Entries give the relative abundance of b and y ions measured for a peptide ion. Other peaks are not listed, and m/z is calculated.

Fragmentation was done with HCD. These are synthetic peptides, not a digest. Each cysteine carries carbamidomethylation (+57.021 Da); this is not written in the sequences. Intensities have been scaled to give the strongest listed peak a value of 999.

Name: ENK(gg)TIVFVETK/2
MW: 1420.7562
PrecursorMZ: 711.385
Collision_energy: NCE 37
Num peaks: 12
147.113 460 y1
244.093 40 b2
248.160 999 y2
377.203 430 y3
476.271 509 y4
486.231 180 b3
589.843 50 y9^2+
623.340 809 y5
722.408 719 y6
835.492 460 y7
936.540 529 y8
946.499 60 b7

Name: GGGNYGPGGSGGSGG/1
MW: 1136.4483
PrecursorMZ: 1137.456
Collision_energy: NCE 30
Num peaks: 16
286.115 20 b4
334.136 20 y5
421.168 60 y6
449.178 30 b5
478.189 60 y7
506.199 50 b6
535.211 30 y8
632.263 999 y9
660.274 30 b8
689.285 410 y10
717.295 30 b9
804.327 40 b10
852.348 100 y11
861.349 40 b11
918.370 20 b12
1005.402 30 b13

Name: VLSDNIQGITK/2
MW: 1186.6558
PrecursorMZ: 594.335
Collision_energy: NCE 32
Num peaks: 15
147.113 50 y1
213.160 280 b2
248.160 100 y2
300.192 30 b3
361.245 20 y3
415.219 10 b4
418.266 170 y4
488.259 10 y9^2+
544.801 30 y10^2+
546.325 150 y5
659.409 70 y6
773.452 130 y7
888.479 140 y8
975.511 999 y9
1088.595 110 y10

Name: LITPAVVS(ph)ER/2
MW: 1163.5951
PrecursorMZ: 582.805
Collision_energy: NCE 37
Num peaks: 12
175.119 260 y1
227.175 999 b2
304.162 230 y2
328.223 170 b3
419.197 170 y7^2+
469.721 10 y8^2+
471.160 50 y3
570.228 30 y4
669.297 70 y5
837.387 140 y7
938.434 80 y8
1051.518 10 y9

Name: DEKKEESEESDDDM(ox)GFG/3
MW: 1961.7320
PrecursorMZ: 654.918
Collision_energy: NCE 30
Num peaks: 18
223.108 320 y2
245.077 70 b2
280.129 50 y3
373.172 20 b3
423.696 20 b7^2+
488.217 30 b8^2+
501.267 20 b4
552.738 90 b9^2+
596.254 40 b10^2+
630.309 30 b5
653.768 160 b11^2+
711.281 230 b12^2+
759.352 50 b6
768.795 999 b13^2+
842.312 120 b14^2+
846.384 30 b7
870.823 509 b15^2+
975.427 30 b8

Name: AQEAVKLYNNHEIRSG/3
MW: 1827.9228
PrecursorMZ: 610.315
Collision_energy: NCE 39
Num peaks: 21
200.103 999 b2
319.172 260 y3
329.146 260 b3
349.683 340 y6^2+
400.183 150 b4
406.704 100 y7^2+
432.257 709 y4
463.726 90 y8^2+
545.257 270 y9^2+
561.299 709 y5
601.799 300 y10^2+
665.847 350 y11^2+
698.358 410 y6
699.344 140 b12^2+
715.381 180 y12^2+
812.401 340 y7
815.421 60 y14^2+
926.444 579 y8
1089.507 849 y9
1202.591 799 y10
1330.686 250 y11